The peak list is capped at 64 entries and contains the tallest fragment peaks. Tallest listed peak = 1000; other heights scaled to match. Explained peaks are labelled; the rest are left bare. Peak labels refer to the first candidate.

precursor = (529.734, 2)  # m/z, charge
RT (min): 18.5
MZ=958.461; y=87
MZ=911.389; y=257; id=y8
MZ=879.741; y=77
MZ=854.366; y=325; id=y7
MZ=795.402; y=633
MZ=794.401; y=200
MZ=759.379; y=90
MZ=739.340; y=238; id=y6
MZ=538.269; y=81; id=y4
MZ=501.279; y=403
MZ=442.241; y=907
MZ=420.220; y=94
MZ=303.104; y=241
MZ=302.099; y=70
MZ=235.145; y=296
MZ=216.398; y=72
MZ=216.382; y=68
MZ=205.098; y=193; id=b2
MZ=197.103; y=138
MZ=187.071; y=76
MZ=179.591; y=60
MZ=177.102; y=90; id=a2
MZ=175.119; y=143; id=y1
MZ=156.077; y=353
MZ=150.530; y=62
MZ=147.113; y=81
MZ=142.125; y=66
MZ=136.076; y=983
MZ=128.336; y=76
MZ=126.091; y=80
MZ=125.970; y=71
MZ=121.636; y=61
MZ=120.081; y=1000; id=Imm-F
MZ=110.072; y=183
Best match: FGDSNTVM[Dioxidation]R
Probability correct: 0.85
Modified residues: dioxidation on M8
Formula: C42H67N13O17S
Backbone bonds with an ion: 5 of 8
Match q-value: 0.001
From protein: Desmoplakin (DSP, P15924)

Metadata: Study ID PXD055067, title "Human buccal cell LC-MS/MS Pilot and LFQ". The sample was prepared from Homo sapiens. Sample conditions: material: buccal epithelial cells; clinical group: schizophrenia. The proteins underwent trypsin digestion. Tandem mass spectra were obtained on Q Exactive HF-X by means of HCD fragmentation.